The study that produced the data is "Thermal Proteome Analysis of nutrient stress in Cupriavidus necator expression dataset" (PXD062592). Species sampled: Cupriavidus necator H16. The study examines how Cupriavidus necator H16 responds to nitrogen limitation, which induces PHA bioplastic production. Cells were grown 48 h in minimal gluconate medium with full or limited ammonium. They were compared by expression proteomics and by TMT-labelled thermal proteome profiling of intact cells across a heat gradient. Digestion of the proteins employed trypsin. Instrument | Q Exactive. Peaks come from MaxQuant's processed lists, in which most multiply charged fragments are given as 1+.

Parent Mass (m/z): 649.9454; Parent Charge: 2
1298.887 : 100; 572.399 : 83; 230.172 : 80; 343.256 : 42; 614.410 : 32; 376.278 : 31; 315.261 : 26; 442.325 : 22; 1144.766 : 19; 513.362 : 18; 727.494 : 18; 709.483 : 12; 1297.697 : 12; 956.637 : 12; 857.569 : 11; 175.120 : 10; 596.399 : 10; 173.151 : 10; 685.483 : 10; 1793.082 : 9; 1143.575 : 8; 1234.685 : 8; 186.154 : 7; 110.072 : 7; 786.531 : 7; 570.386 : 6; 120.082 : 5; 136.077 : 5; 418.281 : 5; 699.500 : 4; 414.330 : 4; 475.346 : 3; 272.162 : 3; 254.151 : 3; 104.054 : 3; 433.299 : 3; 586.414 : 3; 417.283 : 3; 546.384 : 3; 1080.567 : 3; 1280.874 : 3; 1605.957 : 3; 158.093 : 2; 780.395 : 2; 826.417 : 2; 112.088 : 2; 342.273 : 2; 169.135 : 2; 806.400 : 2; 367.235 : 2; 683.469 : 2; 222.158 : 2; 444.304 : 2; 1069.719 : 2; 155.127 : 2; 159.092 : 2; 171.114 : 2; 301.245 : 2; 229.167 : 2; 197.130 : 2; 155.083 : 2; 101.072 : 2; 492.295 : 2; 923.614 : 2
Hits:
1. [+229.1629]-IVATIPVK[+229.1629] (0.99)
Modified residues: a TMT 6/10/11-plex tag on the N-terminus and a TMT 6/10/11-plex tag on K8
Calculated monoisotopic mass: 1297.8739 Da
Precursor error: +1.8 ppm
Share of listed intensity explained: 76%
Protein: Acetoacetyl-CoA reductase (phaB, P14697)
Location: 202-209
Taxon: Cupriavidus necator
Stretches of unproven order: none
Ion assignments: 169.135 -> internal PV-CO | 171.114 -> internal VA | 197.130 -> internal PV | 230.172 -> whole tag | 254.151 -> internal VAT-H2O | 272.162 -> internal VAT | 315.261 -> a1 | 343.256 -> b1 | 376.278 -> y1 | 414.330 -> a2 | 442.325 -> b2 | 475.346 -> y2 | 513.362 -> b3 | 572.399 -> y3 | 586.414 -> a4 | 596.399 -> b4-H2O | 614.410 -> b4 | 685.483 -> y4 | 699.500 -> a5 | 709.483 -> b5-H2O | 727.494 -> b5 | 786.531 -> y5 | 857.569 -> y6 | 923.614 -> b7 | 956.637 -> y7 | 1298.887 -> prec